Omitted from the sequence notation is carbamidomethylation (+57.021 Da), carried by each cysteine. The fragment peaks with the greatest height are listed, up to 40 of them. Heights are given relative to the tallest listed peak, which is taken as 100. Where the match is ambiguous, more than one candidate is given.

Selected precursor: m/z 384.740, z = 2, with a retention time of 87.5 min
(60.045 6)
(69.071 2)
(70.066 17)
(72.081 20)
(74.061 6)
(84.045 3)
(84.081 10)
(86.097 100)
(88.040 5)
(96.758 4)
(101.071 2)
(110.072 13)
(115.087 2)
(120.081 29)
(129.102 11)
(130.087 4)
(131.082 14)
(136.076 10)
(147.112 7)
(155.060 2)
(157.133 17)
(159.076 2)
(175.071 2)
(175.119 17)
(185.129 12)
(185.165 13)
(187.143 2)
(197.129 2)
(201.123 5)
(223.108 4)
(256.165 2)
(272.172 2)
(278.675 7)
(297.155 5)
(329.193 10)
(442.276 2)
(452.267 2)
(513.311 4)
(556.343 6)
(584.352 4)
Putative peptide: IAAAIPGR
Est. probability: 99%
Not ruled out: none
Chemical formula: C34H61N11O9 | Theoretical neutral mass: 767.4654 Da | Explained intensity: 48% | Bond coverage: 5 of 7 | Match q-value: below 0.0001
Fragment assignments: y_1 at 175.12; y_3 at 329.19; y_4 at 442.28; y_5 at 513.31; y_6 at 584.35; b_2 at 185.13; b_3 at 256.17; a_2 at 157.13; imm(P) at 70.07; imm(L/I) at 86.10

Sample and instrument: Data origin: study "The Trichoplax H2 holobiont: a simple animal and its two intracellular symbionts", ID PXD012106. Sample: Trichoplax sp. H2. The sample: material: whole animals. The digestion used trypsin. For these measurements the instrument was Q Exactive and fragmentation was done by HCD.